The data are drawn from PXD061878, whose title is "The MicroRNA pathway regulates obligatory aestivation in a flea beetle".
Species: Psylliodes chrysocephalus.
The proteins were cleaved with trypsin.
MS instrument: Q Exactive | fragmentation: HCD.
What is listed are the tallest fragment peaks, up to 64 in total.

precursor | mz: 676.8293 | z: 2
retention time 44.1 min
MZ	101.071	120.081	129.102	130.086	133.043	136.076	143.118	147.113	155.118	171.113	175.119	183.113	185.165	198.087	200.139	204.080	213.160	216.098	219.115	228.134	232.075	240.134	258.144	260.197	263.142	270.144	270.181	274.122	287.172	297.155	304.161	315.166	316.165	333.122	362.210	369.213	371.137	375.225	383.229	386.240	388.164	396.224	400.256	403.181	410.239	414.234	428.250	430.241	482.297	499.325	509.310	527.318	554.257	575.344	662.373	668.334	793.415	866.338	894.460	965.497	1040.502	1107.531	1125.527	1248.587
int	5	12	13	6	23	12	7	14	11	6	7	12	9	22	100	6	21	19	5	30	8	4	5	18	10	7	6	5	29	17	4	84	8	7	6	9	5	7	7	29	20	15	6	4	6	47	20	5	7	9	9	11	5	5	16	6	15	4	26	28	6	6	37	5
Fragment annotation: y1 +K 147.113, y2 +I 260.197, y3 +D 375.225, y5 +SL 575.344, y6 +S 662.373, y7 +M 793.415, y8 +T 894.460, y9 +A 965.497, y10 +C(cam) 1125.527, b2 +NL 228.134, b3 +C(cam) 388.164, y1-H2O 129.102, y1-NH3 130.086, y10-H2O++ 554.257, b3-NH3 371.137, a2 200.139, int(C(cam)AT) 333.122, int(SSLD) 403.181, C(cam) immonium 133.043
Top hit: NLC(cam)ATMSSLDIK
Estimated probability: 0.99
Modifications: carbamidomethylation on C3
Molecular formula: C55H97N15O20S2
Calculated mass: 1351.6476 Da
Intensity explained: 41%
Backbone bonds with an ion: 9 of 11
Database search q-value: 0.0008
From protein: Eukaryotic translation initiation factor 3 subunit J (PSYICH_LOCUS13464, A0A9P0D799)
Location: 172-183
Observed mass: 1351.644 Da
Order not fixed by the main ion series: N1-L2, S8-L9